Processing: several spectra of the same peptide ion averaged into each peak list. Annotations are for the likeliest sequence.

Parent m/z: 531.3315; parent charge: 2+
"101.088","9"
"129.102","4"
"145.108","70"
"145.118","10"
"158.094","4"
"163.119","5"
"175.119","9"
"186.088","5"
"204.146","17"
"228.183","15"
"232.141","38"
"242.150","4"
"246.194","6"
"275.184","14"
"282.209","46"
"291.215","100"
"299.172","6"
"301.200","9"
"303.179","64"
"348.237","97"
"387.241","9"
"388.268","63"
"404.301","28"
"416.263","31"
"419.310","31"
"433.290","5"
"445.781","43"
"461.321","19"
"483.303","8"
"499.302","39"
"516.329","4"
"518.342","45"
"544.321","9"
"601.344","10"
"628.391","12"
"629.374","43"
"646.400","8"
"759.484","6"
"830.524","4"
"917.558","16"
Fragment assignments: 145.108 intact tag, 158.094 internal QG-CO, 186.088 internal QG, 204.146 a1, 232.141 b1, 242.150 internal IQ, 275.184 a2, 291.215 y1, 299.172 internal IQG, 303.179 b2, 348.237 y2, 388.268 a3, 416.263 b3, 461.321 y3, 516.329 a4, 518.342 y4, 544.321 b4, 601.344 b5, 629.374 y5-NH3, 646.400 y5, 759.484 y6, 830.524 y7
Matches:
#1 [iTRAQ4plex]-SAIQGIGK[iTRAQ4plex] - 0.99
Monoisotopic mass: 1060.6484 Da; Matched intensity: 69%; Residues the ladder does not order: none

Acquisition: Species: Arabidopsis thaliana. Fragmentation type: HCD.